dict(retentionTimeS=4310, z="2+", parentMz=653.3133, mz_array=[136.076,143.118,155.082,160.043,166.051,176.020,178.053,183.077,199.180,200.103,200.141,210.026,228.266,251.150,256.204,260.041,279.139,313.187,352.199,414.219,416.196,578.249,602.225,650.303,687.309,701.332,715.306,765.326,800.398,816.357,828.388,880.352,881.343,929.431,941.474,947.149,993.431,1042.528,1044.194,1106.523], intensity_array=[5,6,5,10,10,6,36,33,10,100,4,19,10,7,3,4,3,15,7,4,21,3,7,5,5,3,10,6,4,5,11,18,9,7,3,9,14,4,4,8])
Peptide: AQIIDDAYHLM[+15.9949] 99%
Modifications: oxidation on M11 | Calculated mass: 1304.6071 Da | Precursor error: +3.8 ppm | Explained intensity: 57% | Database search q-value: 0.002 | From protein: Aminopeptidase N (DBV15_03903, A0A4S2KPJ3) | Order not shown by the fragments: A1-Q2, A7-Y8
Annotated peaks: [(136.076, "imm(Y)"), (166.051, "y1"), (183.077, "b2-NH3"), (200.103, "b2"), (251.150, "internal-HL"), (279.139, "y2"), (313.187, "b3"), (352.199, "y3-CH4SO"), (416.196, "y3"), (650.303, "y5"), (765.326, "y6"), (816.357, "y7-CH4SO"), (880.352, "y7"), (993.431, "y8"), (1042.528, "y9-CH4SO"), (1106.523, "y9")]

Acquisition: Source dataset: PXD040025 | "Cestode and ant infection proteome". Sample from Temnothorax nylanderi. Proteins were subjected to digestion with trypsin. Spectra were acquired by HCD fragmentation; the instrument was Q Exactive HF.